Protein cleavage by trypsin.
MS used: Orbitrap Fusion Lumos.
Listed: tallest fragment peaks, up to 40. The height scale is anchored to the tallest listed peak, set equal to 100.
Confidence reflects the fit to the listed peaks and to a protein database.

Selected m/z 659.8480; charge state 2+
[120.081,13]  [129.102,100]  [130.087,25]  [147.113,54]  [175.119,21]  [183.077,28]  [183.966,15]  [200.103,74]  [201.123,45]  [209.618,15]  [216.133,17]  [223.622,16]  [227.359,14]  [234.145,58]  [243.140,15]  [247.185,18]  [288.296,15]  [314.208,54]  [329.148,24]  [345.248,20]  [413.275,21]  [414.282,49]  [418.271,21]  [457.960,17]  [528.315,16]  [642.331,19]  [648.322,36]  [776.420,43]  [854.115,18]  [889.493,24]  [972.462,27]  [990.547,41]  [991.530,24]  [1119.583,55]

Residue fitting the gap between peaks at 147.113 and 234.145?
The difference is 87.032, which corresponds to serine (S), residue mass 87.032.

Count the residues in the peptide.
Length: 12 residues.

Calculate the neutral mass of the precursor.
From (m/z − 1.00728) × 2 we get 1317.681 Da.

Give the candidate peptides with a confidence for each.
AQETLKN[+0.9840]DALSK (highly likely)

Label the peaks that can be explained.
129.102	y(1)-H2O
130.087	y(1)-NH3
147.113	y(1)
183.077	b(2)-NH3
200.103	b(2)
201.123	internal LS
216.133	y(2)-H2O
234.145	y(2)
329.148	b(3)
418.271	y(4)
648.322	y(6)
776.420	y(7)
889.493	y(8)
972.462	b(9)
990.547	y(9)
1119.583	y(10)

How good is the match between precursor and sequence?
The theoretical value, m/z 659.8461, yields a relative error of +2.9 ppm.

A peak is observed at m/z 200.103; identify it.
Assignment for m/z 200.103: b(2), i.e. the first 2 residues (AQ), charge 1+.

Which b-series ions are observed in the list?
b2, b3 and b9.

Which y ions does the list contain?
y1, y2, y4, y6, y7, y8, y9 and y10.